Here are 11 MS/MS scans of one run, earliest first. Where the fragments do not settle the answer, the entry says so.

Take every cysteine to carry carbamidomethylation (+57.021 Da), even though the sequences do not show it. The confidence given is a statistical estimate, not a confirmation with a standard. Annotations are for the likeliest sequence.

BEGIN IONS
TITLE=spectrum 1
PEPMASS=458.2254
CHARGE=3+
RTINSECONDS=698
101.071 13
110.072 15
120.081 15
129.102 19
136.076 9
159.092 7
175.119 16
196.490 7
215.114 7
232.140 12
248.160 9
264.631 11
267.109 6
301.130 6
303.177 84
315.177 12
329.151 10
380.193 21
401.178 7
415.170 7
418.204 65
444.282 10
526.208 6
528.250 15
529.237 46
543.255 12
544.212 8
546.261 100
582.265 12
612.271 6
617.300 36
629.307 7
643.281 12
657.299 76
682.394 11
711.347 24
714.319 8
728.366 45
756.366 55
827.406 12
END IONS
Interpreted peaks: none made
Likeliest peptide: unidentified

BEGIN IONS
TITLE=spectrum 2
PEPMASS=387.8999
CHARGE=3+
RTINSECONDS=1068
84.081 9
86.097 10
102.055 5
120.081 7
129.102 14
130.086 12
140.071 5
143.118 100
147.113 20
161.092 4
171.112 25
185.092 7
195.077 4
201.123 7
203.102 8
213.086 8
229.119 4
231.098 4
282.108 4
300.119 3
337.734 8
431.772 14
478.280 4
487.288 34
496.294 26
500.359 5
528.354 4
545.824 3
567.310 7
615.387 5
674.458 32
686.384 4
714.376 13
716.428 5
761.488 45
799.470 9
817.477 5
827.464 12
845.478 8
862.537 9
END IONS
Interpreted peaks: none made
Likeliest peptide: unassigned

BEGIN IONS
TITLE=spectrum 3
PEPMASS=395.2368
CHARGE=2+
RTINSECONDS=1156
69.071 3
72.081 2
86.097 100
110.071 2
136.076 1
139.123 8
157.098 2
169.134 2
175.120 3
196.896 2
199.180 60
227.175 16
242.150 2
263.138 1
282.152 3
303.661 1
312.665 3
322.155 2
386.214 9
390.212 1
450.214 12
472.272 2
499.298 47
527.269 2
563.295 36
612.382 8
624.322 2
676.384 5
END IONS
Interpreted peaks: 175.120: y1, 322.155: y2, 563.295: y5, 282.152: y5++, 676.384: y6, 227.175: b2, 499.298: y5-CH4SO, 612.382: y6-CH4SO, 199.180: a2, 242.150: int. ALG, 86.097: Imm-L/I
Likeliest peptide: LIALGM[+15.9949]R
Confidence: 40%
Could also be: none

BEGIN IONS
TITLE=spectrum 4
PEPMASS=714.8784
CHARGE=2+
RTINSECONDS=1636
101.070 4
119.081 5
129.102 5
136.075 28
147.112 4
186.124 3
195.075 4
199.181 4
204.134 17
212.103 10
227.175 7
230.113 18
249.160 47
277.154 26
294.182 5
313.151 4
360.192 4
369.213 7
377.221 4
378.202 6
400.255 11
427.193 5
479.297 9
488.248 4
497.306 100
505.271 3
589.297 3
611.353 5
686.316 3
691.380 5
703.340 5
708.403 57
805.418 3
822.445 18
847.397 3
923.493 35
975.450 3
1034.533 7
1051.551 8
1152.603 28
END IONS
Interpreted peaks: none made
Likeliest peptide: not identified

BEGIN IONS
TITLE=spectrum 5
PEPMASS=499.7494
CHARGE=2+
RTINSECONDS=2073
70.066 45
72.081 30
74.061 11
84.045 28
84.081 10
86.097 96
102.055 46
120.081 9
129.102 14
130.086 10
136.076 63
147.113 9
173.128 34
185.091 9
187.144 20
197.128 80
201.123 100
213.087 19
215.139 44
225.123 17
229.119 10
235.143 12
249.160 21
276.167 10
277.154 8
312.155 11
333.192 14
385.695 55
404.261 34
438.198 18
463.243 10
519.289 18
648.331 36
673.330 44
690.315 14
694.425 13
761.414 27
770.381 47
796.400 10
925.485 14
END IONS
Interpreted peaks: 147.113: y1, 333.192: y2, 673.330: y5, 770.381: y6, 385.695: y6++, 229.119: b2, 129.102: y1-H2O, 130.086: y1-NH3, 201.123: a2, 438.198: int. PPNE, 70.066: Imm-P, 84.045: Imm-E-H2O, 84.081: Imm-K-NH3, 86.097: Imm-L/I, 102.055: Imm-E
Likeliest peptide: DLPPNEWK
Confidence: 65%
Could also be: none
Apparently also in the isolation window: ELETVYLEDTRK [z=3] - 404.261: y3, 519.289: y4, 648.331: y5, 761.414: y6

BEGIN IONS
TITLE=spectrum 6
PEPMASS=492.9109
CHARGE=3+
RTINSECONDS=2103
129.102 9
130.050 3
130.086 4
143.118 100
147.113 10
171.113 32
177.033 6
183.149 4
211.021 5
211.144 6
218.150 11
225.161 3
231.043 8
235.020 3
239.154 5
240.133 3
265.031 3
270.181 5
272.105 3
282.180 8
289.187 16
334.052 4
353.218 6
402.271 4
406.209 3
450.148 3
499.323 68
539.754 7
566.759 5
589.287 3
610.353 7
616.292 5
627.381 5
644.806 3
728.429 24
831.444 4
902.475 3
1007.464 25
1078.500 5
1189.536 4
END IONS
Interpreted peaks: 147.113: y1, 218.150: y2, 289.187: y3, 129.102: y1-H2O, 130.086: y1-NH3, 616.292: y7-NH3
Likeliest peptide: EQRGRESSEGAAAK picked at isotope +1
Confidence: 25%
Could also be: LVQEANCSTWLR (25%)

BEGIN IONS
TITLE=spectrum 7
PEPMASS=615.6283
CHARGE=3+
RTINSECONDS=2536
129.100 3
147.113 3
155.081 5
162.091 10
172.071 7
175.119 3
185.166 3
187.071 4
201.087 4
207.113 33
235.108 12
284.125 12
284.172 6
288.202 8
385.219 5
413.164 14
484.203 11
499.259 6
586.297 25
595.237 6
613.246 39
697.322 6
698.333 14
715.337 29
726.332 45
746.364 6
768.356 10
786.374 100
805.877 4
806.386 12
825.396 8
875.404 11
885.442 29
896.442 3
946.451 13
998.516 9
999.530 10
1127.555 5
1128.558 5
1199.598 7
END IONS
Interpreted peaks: none made
Likeliest peptide: unknown

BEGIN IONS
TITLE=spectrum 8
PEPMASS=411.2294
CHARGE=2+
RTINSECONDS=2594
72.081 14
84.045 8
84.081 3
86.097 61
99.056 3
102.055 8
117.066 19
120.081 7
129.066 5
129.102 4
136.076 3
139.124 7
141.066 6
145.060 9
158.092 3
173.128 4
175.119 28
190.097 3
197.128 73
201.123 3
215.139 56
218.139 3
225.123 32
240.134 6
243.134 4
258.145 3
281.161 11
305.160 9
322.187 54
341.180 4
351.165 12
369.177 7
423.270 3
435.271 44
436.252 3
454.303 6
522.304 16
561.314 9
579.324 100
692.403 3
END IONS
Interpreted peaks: 175.119: y1, 322.187: y2, 435.271: y3, 522.304: y4, 579.324: y5, 692.403: y6, 243.134: b2, 158.092: y1-NH3, 305.160: y2-NH3, 561.314: y5-H2O, 281.161: y5-H2O++, 225.123: b2-H2O, 369.177: b4-H2O, 102.055: a1, 215.139: a2, 117.066: int. GS-CO, 145.060: int. GS, 173.128: int. SL-CO, 201.123: int. SL, 240.134: int. LGS-H2O, 258.145: int. LGS, 84.045: Imm-E-H2O, 86.097: Imm-L/I, 120.081: Imm-F
Likeliest peptide: ELGSLFR
Confidence: 98%
Could also be: none

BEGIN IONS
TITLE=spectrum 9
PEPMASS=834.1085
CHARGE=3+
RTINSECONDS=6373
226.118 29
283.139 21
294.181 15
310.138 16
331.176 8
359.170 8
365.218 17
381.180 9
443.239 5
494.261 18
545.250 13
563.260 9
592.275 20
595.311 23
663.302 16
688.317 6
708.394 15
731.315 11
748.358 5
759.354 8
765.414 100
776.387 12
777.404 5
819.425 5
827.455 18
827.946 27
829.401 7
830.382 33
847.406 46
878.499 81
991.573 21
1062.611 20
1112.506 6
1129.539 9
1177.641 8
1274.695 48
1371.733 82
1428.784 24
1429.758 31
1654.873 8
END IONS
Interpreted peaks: none made
Likeliest peptide: no confident match

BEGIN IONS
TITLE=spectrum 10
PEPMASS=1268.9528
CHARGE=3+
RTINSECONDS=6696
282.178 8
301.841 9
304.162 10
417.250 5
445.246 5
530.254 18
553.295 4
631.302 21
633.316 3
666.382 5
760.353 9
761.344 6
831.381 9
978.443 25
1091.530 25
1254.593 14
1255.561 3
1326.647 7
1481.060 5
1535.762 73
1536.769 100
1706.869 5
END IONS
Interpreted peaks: none made
Likeliest peptide: no confident match

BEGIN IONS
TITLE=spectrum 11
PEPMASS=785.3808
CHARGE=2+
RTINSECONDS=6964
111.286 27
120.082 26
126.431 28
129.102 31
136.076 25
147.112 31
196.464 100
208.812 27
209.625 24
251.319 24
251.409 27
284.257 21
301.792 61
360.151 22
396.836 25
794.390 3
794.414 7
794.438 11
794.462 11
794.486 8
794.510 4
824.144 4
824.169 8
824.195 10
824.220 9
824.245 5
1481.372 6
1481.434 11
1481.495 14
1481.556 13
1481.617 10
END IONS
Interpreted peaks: none made
Likeliest peptide: unassigned

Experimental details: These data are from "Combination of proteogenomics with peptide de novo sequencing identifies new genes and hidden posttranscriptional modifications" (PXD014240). Organism(s): Sordaria macrospora. The sample: strain: R19027 (wild type); genotype: wild type; genome: PRJNA391581; material: mycelium; time: 7 days; medium: BMM liquid medium; method: trypsin digestion, pH 8. Enzyme: trypsin.